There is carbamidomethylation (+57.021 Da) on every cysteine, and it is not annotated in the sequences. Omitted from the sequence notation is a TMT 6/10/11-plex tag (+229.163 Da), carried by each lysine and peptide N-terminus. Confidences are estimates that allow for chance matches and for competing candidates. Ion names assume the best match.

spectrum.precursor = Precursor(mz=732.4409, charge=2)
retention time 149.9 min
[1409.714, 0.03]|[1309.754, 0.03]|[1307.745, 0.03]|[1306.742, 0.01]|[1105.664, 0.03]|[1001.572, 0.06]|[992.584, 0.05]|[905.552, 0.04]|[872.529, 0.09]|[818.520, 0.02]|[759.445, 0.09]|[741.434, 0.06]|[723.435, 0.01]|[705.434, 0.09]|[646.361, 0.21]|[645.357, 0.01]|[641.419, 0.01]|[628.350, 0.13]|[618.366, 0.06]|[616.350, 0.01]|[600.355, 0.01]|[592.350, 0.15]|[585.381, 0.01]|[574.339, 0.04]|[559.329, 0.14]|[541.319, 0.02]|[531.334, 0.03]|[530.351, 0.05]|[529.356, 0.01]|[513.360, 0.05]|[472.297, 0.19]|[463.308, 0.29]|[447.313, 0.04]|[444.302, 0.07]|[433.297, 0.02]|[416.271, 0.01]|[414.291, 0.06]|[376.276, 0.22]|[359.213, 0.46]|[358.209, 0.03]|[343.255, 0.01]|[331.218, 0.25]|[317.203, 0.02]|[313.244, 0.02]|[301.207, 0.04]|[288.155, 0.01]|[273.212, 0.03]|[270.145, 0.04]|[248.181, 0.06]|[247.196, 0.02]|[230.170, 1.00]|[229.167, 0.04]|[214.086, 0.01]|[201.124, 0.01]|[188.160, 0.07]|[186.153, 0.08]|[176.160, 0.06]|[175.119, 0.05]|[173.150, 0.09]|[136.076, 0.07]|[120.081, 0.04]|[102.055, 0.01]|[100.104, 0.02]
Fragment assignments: 230.170 = tag ion, 359.213 = b1, 463.308 = y2, 331.218 = a1, 376.276 = y1, 646.361 = b4, 472.297 = b2, 592.350 = y3, 559.329 = b3, 628.350 = b4-H2O, 705.434 = y4, 759.445 = b5, 872.529 = b6, 444.302 = a2, 741.434 = b5-H2O, 618.366 = a4, 1001.572 = b7, 992.584 = y7, 574.339 = y3-H2O, 905.552 = y6, 270.145 = LSS-H2O internal, 1105.664 = y8, 531.334 = a3, 541.319 = b3-H2O, 818.520 = y5, 201.124 = LS internal, 102.055 = imm. E, 723.435 = precursor-H2O^2, 288.155 = LSS internal
Peptide call: ELSSIIESK (99%)
PTMs: only the fixed ones; Calculated mass: 1462.8649 Da; Error: +1.6 ppm; Share of listed intensity explained: 77%; Backbone bonds with an ion: 8 of 8; Precursor neutral mass: 1462.867 Da; Order not fixed by the main ion series: none

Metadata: Species of origin: Emiliania huxleyi. The protease used was trypsin. MS/MS on Q Exactive HF, fragmentation by HCD.